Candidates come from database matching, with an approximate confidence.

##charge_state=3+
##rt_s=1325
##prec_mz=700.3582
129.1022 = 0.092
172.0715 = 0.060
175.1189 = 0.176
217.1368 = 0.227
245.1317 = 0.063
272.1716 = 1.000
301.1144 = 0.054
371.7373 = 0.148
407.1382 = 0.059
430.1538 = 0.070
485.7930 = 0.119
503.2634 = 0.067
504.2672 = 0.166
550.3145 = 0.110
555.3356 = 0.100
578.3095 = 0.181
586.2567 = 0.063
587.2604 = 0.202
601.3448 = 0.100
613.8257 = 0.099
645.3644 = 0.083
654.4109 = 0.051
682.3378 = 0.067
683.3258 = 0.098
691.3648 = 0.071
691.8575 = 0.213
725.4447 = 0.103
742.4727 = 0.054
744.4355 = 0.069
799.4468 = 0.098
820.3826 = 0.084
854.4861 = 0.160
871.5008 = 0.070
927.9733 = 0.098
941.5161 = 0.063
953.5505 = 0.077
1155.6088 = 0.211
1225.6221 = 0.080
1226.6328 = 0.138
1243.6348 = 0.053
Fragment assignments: 645.3644: y6, 744.4355: y7, 1155.6088: y12, 578.3095: y12++, 1226.6328: y13, 613.8257: y13++, 927.9733: y20++, 245.1317: b2, 129.1022: y1-H2O, 217.1368: a2
Rank 1: MLGGAEQSVAPGDAAVAVRDGK
Reliability: 0.60
Precursor neutral mass: 2098.053 Da

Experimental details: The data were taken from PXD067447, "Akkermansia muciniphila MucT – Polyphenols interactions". Sample source (organism): Akkermansia muciniphila ATCC BAA-835. The sample: strain: MucT (ATCC BAA-835); material: cells; medium: basal medium; treatment: vehicle control; time: 12 h. Protease for the digest: trypsin. Instrument and fragmentation method: Orbitrap Exploris 480, HCD.